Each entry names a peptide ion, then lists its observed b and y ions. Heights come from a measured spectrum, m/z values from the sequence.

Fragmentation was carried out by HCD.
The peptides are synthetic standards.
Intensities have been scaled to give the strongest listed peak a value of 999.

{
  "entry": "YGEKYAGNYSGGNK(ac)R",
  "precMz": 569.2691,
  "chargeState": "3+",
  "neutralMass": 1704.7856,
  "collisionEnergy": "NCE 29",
  "peaks": {"175.119": [40, "y1"], "221.092": [50, "b2"], "258.648": [30, "y4++"], "287.159": [70, "y5++"], "330.675": [100, "y6++"], "345.224": [30, "y2"], "350.135": [30, "b3"], "412.206": [30, "y7++"], "442.201": [60, "b8++"], "459.267": [60, "y3"], "478.230": [40, "b4"], "516.289": [200, "y4"], "523.733": [50, "b9++"], "567.249": [40, "b10++"], "573.310": [999, "y5"], "641.293": [30, "b5"], "660.342": [809, "y6"], "678.836": [20, "y12++"], "712.330": [50, "b6"], "743.358": [10, "y13++"], "769.352": [80, "b7"], "771.868": [80, "y14++"], "823.406": [90, "y7"], "883.394": [420, "b8"], "994.470": [20, "y9"], "1046.458": [70, "b9"], "1065.507": [10, "y10"], "1228.571": [10, "y11"]}
}

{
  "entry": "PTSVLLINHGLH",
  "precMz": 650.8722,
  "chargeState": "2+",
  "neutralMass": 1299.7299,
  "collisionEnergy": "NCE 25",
  "peaks": {"156.077": [999, "y1"], "199.108": [679, "b2"], "269.161": [200, "y2"], "286.140": [460, "b3"], "326.182": [360, "y3"], "385.208": [320, "b4"], "463.241": [260, "y4"], "498.292": [629, "b5"], "551.822": [539, "y10++"], "577.284": [789, "y5"], "602.346": [440, "y11++"], "611.376": [430, "b6"], "690.368": [849, "y6"], "803.452": [899, "y7"], "916.536": [829, "y8"], "1032.584": [240, "b10"], "1102.637": [609, "y10"], "1145.668": [490, "b11"]}
}

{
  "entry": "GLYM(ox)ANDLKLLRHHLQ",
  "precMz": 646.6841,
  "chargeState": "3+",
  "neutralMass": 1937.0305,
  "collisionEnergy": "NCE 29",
  "peaks": {"147.076": [190, "y1"], "171.113": [180, "b2"], "260.160": [120, "y2"], "334.176": [190, "b3"], "397.219": [90, "y3"], "402.235": [10, "y6++"], "458.777": [20, "y7++"], "481.212": [50, "b4"], "522.825": [30, "y8++"], "534.278": [50, "y4"], "552.249": [10, "b5"], "579.367": [130, "y9++"], "636.880": [50, "y10++"], "690.379": [60, "y5"], "693.902": [260, "y11++"], "729.420": [999, "y12++"], "802.938": [719, "y13++"], "839.946": [90, "b14++"], "884.470": [679, "y14++"], "896.488": [60, "b15++"], "916.548": [70, "y7"], "1044.642": [40, "y8"], "1157.727": [30, "y9"]}
}

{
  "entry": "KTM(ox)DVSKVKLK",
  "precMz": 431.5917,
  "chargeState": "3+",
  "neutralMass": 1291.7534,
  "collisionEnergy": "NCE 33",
  "peaks": {"147.113": [904, "y1"], "230.150": [95, "b2"], "260.197": [857, "y2"], "308.231": [48, "y5++"], "351.747": [238, "y6++"], "377.185": [143, "b3"], "388.292": [619, "y3"], "401.281": [285, "y7++"], "453.242": [48, "b8++"], "458.795": [143, "y8++"], "487.360": [999, "y4"], "492.212": [619, "b4"], "517.289": [95, "b9++"], "532.313": [143, "y9++"], "573.831": [143, "b10++"], "582.836": [523, "y10++"], "591.281": [143, "b5"], "615.455": [381, "y5"], "678.313": [143, "b6"], "702.487": [809, "y6"], "801.556": [143, "y7"], "806.408": [95, "b7"], "905.476": [95, "b8"], "916.583": [285, "y8"]}
}

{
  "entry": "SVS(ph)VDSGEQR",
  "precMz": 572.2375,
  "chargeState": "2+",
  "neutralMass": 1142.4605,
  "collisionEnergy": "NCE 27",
  "peaks": {"175.119": [80, "y1"], "187.108": [340, "b2"], "303.178": [110, "y2"], "354.106": [110, "b3"], "432.220": [30, "y3"], "489.242": [140, "y4"], "528.721": [20, "y9++"], "568.201": [40, "b5"], "576.274": [370, "y5"], "691.301": [999, "y6"], "790.369": [200, "y7"], "957.367": [699, "y8"]}
}

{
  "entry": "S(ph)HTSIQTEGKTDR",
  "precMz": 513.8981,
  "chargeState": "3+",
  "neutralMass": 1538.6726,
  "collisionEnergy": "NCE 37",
  "peaks": {"175.119": [400, "y1"], "260.148": [30, "y4++"], "288.659": [220, "y5++"], "290.146": [70, "y2"], "305.065": [100, "b2"], "353.180": [40, "y6++"], "391.194": [470, "y3"], "403.704": [70, "y7++"], "406.112": [30, "b3"], "467.733": [20, "y8++"], "493.144": [60, "b4"], "519.289": [150, "y4"], "524.275": [30, "y9++"], "567.791": [40, "y10++"], "576.310": [999, "y5"], "606.228": [40, "b5"], "618.315": [80, "y11++"], "705.353": [430, "y6"], "734.287": [30, "b6"], "806.400": [549, "y7"], "934.459": [90, "y8"]}
}

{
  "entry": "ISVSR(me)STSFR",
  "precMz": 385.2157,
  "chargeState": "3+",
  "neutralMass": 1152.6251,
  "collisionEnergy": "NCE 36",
  "peaks": {"175.119": [350, "y1"], "201.123": [50, "b2"], "322.187": [40, "y2"], "384.212": [10, "y6++"], "409.219": [60, "y3"], "427.728": [100, "y7++"], "477.262": [270, "y8++"], "510.267": [90, "y4"], "520.778": [999, "y9++"], "597.299": [380, "y5"]}
}

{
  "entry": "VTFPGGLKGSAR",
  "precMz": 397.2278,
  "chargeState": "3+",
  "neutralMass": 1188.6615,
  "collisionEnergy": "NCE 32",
  "peaks": {"175.119": [30, "y1"], "201.123": [60, "b2"], "259.656": [10, "y5++"], "333.188": [10, "y3"], "344.709": [40, "y7++"], "373.219": [160, "y8++"], "390.210": [170, "y4"], "421.746": [999, "y9++"], "495.280": [100, "y10++"], "518.305": [130, "y5"], "631.389": [30, "y6"], "688.410": [60, "y7"], "745.432": [220, "y8"], "842.484": [220, "y9"]}
}

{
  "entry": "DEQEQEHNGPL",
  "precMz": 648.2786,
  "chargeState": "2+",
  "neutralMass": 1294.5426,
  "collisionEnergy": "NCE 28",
  "peaks": {"229.155": [999, "y2"], "245.077": [859, "b2"], "286.176": [210, "y3"], "373.135": [500, "b3"], "397.693": [30, "y7++"], "400.219": [100, "y4"], "502.178": [280, "b4"], "526.244": [320, "y9++"], "534.205": [100, "b9++"], "537.278": [400, "y5"], "582.731": [60, "b10++"], "590.765": [20, "y10++"], "666.321": [370, "y6"], "794.379": [400, "y7"], "896.338": [80, "b7"], "923.422": [569, "y8"], "1010.381": [90, "b8"], "1051.480": [180, "y9"], "1067.402": [310, "b9"]}
}

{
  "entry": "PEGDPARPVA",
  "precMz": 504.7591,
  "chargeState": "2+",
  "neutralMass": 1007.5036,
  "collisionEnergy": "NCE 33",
  "peaks": {"227.103": [270, "b2"], "284.124": [70, "b3"], "286.176": [40, "y3"], "305.687": [30, "y6++"], "362.175": [20, "b7++"], "399.151": [280, "b4"], "410.701": [20, "b8++"], "442.277": [20, "y4"], "460.235": [40, "b9++"], "513.314": [30, "y5"], "610.367": [999, "y6"], "723.342": [30, "b7"], "725.394": [40, "y7"], "782.416": [360, "y8"], "911.458": [290, "y9"]}
}

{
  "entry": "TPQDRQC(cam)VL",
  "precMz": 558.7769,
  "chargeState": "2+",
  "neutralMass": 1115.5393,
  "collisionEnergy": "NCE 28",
  "peaks": {"132.102": [70, "y1"], "199.108": [120, "b2"], "231.170": [110, "y2"], "327.166": [20, "b3"], "391.201": [30, "y3"], "442.193": [30, "b4"], "443.695": [669, "b7++"], "459.727": [70, "y7++"], "493.230": [619, "b8++"], "508.253": [999, "y8++"], "519.260": [20, "y4"], "598.294": [40, "b5"], "675.361": [80, "y5"], "726.353": [80, "b6"], "790.388": [210, "y6"], "886.384": [240, "b7"], "918.446": [370, "y7"], "985.452": [90, "b8"], "1015.499": [90, "y8"]}
}